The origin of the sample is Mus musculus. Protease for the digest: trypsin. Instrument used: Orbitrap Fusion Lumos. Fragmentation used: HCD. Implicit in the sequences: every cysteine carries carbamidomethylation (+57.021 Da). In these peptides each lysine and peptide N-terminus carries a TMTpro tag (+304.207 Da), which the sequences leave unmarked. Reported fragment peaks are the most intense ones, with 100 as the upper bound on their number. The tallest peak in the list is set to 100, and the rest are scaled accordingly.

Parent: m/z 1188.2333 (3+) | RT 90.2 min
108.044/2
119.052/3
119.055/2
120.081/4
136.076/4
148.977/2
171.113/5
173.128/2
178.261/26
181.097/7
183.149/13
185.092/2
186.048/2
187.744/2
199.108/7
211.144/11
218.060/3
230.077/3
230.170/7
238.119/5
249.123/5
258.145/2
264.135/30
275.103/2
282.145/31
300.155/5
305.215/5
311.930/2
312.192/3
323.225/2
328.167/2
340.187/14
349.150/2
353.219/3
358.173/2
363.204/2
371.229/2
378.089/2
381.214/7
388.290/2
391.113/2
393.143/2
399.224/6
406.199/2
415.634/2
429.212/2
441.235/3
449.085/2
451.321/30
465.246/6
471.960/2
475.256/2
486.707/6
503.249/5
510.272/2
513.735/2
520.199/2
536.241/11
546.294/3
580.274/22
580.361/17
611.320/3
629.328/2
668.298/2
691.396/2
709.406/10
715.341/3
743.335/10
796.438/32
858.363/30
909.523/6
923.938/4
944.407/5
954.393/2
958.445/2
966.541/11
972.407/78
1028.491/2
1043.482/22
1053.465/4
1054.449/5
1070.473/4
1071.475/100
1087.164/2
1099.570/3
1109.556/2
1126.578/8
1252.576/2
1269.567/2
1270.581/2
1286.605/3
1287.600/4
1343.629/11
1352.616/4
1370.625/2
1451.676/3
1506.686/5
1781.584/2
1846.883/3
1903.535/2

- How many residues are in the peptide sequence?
  Peptide length = 25 residues.

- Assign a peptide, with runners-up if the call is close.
  CDYDNVPTTVFTPLEYGCCGLSEEK
Confidence: 99%

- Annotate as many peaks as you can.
  120.081  imm(F)
136.076  imm(Y)
171.113  internal GL
181.097  internal PT-H2O
183.149  internal PL-CO
199.108  internal PT
211.144  internal PL
218.060  internal GC
230.077  internal DN
249.123  internal FT
258.145  internal GLS
282.145  internal PTT-H2O
300.155  internal PTT
305.215  cleaved tag
312.192  internal TPL
340.187  internal PLE
378.089  internal GCC
393.143  internal YDN
399.224  internal VPTT
406.199  internal LEY
441.235  internal TPLE
451.321  y1
465.246  b1
503.249  internal PLEY
546.294  internal PTTVF
580.274  b2
580.361  y2
691.396  y3-H2O
709.406  y3
715.341  a3
743.335  b3
796.438  y4
858.363  b4
909.523  y5
944.407  a5
954.393  b5-H2O
966.541  y6
972.407  b5
1043.482  a6
1053.465  b6-H2O
1054.449  b6-NH3
1071.475  b6
1109.556  y7-NH3
1126.578  y7
1269.567  b8
1270.581  b8 iso1
1286.605  y8
1287.600  y8 iso1
1343.629  y9
1352.616  b9-H2O
1370.625  b9
1451.676  b10-H2O
1506.686  y10

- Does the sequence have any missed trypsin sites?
  No missed cleavages.